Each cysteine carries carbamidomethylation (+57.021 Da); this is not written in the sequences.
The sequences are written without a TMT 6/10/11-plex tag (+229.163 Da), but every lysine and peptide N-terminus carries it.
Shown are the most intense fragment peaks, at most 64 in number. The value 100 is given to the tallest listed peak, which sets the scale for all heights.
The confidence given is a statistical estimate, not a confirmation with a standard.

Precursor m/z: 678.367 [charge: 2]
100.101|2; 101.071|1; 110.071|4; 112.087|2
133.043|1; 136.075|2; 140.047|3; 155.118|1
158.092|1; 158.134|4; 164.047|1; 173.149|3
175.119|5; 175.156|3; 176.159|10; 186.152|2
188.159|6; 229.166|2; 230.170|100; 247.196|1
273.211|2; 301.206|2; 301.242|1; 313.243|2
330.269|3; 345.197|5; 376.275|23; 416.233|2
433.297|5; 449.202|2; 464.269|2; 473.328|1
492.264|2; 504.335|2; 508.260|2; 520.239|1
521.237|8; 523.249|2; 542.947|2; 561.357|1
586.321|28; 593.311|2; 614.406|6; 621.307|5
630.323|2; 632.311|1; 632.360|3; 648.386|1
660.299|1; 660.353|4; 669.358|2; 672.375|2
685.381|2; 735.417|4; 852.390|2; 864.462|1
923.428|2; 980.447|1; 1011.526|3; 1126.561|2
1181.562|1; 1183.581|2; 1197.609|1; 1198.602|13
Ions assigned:
376.275: y(1)
433.297: y(2)
504.335: y(3)
561.357: y(4)
648.386: y(5)
735.417: y(6)
864.462: y(7)
1011.526: y(8)
345.197: b(1)
492.264: b(2)
621.307: b(3)
852.390: b(6)
923.428: b(7)
980.447: b(8)
464.269: a(2)
593.311: a(3)
669.358: precursor-H2O^2
230.170: tag ion
Peptide call: DFESSGAGK - 99%
Calculated mass: 1354.7134 Da; Share of listed intensity explained: 52%; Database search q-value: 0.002; Protein: Keratin, type I cytoskeletal 9 (KRT9, P35527); Precursor neutral mass: 1354.719 Da

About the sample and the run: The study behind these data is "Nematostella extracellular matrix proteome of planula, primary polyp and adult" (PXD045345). The sample was prepared from Nematostella vectensis. Recorded for this sample: material: decellularized mesoglea (extracellular matrix). The proteins underwent trypsin digestion. MS instrument: Q Exactive.